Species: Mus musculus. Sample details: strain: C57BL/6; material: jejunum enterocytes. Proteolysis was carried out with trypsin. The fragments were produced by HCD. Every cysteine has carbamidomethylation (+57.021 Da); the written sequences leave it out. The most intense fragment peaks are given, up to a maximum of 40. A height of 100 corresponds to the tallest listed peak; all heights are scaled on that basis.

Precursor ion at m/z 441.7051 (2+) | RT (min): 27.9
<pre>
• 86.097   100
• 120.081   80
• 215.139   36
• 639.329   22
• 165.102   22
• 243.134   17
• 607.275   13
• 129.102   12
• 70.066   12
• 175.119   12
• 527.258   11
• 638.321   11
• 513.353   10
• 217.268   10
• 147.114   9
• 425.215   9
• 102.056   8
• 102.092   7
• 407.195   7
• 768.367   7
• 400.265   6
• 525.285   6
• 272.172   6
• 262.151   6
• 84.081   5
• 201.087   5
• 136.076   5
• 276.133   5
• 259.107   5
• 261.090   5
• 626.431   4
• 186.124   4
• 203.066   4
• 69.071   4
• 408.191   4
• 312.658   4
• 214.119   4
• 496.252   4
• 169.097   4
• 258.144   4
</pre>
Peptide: FQAEMEK
Match confidence: tentative, 55%
Annotation:
- imm. K-NH3, 84.081
- imm. E, 102.056
- imm. F, 120.081
- y1-H2O, 129.102
- y1, 147.114
- y2-H2O, 258.144
- b2-NH3, 259.107
- b2, 276.133
- y3, 407.195
- y5, 607.275
Likely interfering peptide: RPGTDPALLKPR (3+, m/z 440.93): y1 175.119, y2 272.172, y3 400.265, y4 513.353, b5 527.258, y5 626.431